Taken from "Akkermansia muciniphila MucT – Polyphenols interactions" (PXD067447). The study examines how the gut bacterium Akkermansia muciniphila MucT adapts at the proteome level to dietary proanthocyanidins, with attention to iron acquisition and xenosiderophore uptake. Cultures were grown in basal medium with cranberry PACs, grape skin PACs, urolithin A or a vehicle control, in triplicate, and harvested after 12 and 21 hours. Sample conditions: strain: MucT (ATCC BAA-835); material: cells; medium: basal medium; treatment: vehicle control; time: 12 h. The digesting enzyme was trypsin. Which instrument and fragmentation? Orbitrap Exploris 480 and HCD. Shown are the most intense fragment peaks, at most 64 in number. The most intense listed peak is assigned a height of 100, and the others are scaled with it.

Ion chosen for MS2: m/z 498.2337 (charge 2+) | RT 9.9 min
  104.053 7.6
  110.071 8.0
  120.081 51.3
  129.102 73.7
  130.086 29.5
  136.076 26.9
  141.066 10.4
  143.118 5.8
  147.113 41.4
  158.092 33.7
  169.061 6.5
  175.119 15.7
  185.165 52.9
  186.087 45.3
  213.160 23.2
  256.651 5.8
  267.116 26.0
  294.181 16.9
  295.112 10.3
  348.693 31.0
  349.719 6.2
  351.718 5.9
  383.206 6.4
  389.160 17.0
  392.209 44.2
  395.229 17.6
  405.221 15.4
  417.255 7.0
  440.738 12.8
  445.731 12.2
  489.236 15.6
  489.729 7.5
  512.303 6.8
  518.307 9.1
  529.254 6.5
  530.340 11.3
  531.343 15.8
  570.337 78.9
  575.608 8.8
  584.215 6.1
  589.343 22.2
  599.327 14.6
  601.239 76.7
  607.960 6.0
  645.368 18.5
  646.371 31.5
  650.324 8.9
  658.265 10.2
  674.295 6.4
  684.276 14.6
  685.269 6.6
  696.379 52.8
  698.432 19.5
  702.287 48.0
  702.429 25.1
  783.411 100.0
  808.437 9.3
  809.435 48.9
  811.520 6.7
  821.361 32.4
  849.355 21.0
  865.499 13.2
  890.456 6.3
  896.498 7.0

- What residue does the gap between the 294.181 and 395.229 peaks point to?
  gap=101.048; residue=threonine (T); residue mass=101.048

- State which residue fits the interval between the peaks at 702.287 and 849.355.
  The spacing of 147.068 matches phenylalanine (F), whose residue mass is 147.068.

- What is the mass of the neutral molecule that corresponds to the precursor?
  In daltons, 994.453, from (m/z − 1.00728) × 2.

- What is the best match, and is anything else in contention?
  RCEPDTFK (confidence 0.99)

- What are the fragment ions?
  imm(F) = 120.081 | y1-H2O = 129.102 | y1-NH3 = 130.086 | y1 = 147.113 | y2 = 294.181 | b3 = 389.160 | y3 = 395.229 | b5-NH3 = 584.215 | b5 = 601.239 | a6 = 674.295 | b6-H2O = 684.276 | b6 = 702.287 | a7 = 821.361 | b7 = 849.355
Likely also present: VISPSHSIR, 2+, precursor 498.29. Ions: y1 = 175.119 | b2 = 213.160 | y5 = 599.327 | y6 = 696.379 | y7 = 783.411 | y8 = 896.498